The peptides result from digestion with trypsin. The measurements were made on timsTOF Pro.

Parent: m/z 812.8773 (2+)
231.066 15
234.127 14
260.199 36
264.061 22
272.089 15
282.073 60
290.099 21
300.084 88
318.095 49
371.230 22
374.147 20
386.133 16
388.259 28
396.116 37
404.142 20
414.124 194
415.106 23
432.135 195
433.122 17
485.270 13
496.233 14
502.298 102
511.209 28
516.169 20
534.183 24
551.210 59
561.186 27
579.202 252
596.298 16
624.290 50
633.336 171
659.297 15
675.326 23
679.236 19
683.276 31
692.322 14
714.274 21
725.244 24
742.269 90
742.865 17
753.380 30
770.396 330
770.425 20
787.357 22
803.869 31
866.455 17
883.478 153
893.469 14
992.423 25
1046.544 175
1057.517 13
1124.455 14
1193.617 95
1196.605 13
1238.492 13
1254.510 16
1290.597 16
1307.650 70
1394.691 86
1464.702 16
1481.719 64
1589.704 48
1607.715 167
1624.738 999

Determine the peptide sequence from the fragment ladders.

The precursor, m/z 812.8773 with charge state 2+, has neutral mass 1623.740 Da.

In the y series, reading runs from the C-terminus and begins at water plus a proton (19.018):
y2 260.199: +241.181 = possibly K + L/I
y3 388.259: +128.060 = Q
y4 502.298: +114.039 = N
y5 633.336: +131.038 = M
y6 770.396: +137.060 = H
y7 883.478: +113.082 = L/I
y8 1046.544: +163.066 = Y
y9 1193.617: +147.073 = F
y10 1307.650: +114.033 = N
y11 1394.691: +87.041 = S
y12 1481.719: +87.028 = S
MH+ - last y ion: 143.03 = D with the terminal +27.99

b series from the N-terminal end, starting value H+ (1.007):
b? 318.095: +317.088 = an unassigned stretch
b? 432.135: +114.040 = N
b? 579.202: +147.067 = F
b? 742.269: +163.067 = Y
b? 992.423: +250.154 = possibly H + L/I

Sequence with mass gaps: [+27.9949]-DSSNFYLHMNQ[241.181]. Leu and Ile weigh the same, so both are written L.

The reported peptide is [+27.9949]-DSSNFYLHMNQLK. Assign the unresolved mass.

241.181: LK, 241.179 by calculation
The whole peptide comes to 1623.735 Da, against 1623.740 measured.

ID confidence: highly likely, 90%
Identified fragments: 260.199 (y2 +LK), 388.259 (y3 +Q), 502.298 (y4 +N), 633.336 (y5 +M), 770.396 (y6 +H), 883.478 (y7 +L), 1046.544 (y8 +Y), 1193.617 (y9 +F), 1307.650 (y10 +N), 1394.691 (y11 +S), 1481.719 (y12 +S), 318.095 (b3 +[+27.9949]-DSS), 432.135 (b4 +N), 579.202 (b5 +F), 742.269 (b6 +Y), 992.423 (b8 +LH), 683.276 (b11(2+) +MNQ), 371.230 (y3-NH3), 485.270 (y4-NH3), 753.380 (y6-NH3), 866.455 (y7-NH3), 1464.702 (y12-NH3), 300.084 (b3-H2O), 414.124 (b4-H2O), 415.106 (b4-NH3), 561.186 (b5-H2O), 725.244 (b6-NH3), 290.099 (a3), 404.142 (a4), 551.210 (a5), 714.274 (a6), 803.869 (precursor-H2O(2+)), 1624.738 (precursor), 374.147 (internal MNQ), 496.233 (internal LHMN), 511.209 (internal HMNQ)